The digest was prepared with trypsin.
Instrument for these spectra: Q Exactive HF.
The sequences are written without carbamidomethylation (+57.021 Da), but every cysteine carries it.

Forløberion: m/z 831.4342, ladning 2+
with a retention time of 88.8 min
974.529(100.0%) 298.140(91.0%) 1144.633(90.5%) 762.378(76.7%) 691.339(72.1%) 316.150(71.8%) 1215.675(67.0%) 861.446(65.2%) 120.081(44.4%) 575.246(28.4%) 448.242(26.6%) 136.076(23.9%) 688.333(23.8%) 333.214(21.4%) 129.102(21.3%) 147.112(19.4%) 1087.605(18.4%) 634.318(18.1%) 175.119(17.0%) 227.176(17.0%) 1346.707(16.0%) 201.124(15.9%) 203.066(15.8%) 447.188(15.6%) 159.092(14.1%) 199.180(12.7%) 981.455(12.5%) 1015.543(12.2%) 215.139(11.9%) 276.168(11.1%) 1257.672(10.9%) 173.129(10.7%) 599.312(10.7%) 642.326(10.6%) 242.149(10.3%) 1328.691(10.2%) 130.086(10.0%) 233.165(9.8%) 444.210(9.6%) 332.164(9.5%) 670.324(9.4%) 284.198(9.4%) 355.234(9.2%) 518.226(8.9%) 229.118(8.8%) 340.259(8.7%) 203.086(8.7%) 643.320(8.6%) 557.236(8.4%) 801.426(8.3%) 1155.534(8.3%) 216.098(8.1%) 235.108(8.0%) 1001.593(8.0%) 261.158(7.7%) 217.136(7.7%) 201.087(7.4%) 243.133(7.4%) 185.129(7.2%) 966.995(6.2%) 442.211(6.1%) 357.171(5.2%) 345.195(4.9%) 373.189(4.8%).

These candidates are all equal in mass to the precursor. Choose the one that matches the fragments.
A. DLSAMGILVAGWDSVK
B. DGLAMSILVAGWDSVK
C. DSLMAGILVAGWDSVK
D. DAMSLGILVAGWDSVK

Option C. Count the b and y ions that match: 17 for A, 13 for B, 19 for C and 14 for D.

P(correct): 0.99
Fragment annotation: y1+ at 147.112 | y3+ at 333.214 | y4+ at 448.242 | y5+ at 634.318 | y6+ at 691.339 | y7+ at 762.378 | y8+ at 861.446 | y9+ at 974.529 | y10+ at 1087.605 | y11+ at 1144.633 | y12+ at 1215.675 | y13+ at 1346.707 | b2+ at 203.066 | b3+ at 316.150 | b4+ at 447.188 | b5+ at 518.226 | b6+ at 575.246 | b7+ at 688.333 | b8+ at 801.426 | y1-H2O+ at 129.102 | y1-NH3+ at 130.086 | y13-H2O+ at 1328.691 | b3-H2O+ at 298.140 | b6-H2O+ at 557.236 | b7-H2O+ at 670.324 | int(SL-CO) at 173.129 | int(IL-CO) at 199.180 | int(SL) at 201.124 | int(MA) at 203.086 | int(IL) at 227.176 | int(AGI) at 242.149 | int(GIL) at 284.198 | int(SLM) at 332.164 | int(AGIL) at 355.234 | int(LMAG) at 373.189 | imm(W) at 159.092